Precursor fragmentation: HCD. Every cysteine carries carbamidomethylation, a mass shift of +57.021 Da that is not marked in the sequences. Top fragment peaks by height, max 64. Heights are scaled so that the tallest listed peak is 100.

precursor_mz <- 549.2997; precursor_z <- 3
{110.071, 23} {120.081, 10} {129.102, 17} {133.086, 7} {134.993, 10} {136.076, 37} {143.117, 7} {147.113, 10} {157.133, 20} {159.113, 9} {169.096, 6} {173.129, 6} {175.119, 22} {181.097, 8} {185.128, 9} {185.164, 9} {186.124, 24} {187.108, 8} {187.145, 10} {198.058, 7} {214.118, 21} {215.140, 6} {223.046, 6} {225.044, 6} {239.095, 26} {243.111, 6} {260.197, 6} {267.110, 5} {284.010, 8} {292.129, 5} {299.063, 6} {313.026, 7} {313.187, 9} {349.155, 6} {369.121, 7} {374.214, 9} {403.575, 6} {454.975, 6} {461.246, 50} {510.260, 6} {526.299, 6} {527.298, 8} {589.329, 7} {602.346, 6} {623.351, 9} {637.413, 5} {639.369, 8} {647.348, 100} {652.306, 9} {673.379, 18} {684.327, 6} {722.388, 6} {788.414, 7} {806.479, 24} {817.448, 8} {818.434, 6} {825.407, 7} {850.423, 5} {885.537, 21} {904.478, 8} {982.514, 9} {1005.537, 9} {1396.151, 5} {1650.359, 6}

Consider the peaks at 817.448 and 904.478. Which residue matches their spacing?
Taking the difference yields 87.030, in agreement with serine (S), residue mass 87.032.

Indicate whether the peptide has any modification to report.
No reportable modification.

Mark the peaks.
- 157.133: a2
- 175.119: y1
- 185.128: b2
- 313.187: b3
- 374.214: y3
- 461.246: y4
- 623.351: b6-H2O
- 647.348: y6
- 817.448: y8
- 904.478: y9
- 982.514: b10-NH3
- 1005.537: y10

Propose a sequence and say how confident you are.
ALQNTITSGIVSSAQR (99%)

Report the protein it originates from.
Serine protease HTRA2, mitochondrial (HTRA2, O43464), residues 265 to 280.

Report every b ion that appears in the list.
b2 and b3.

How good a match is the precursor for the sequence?
The error is -1.4 ppm, given a calculated m/z of 549.3004.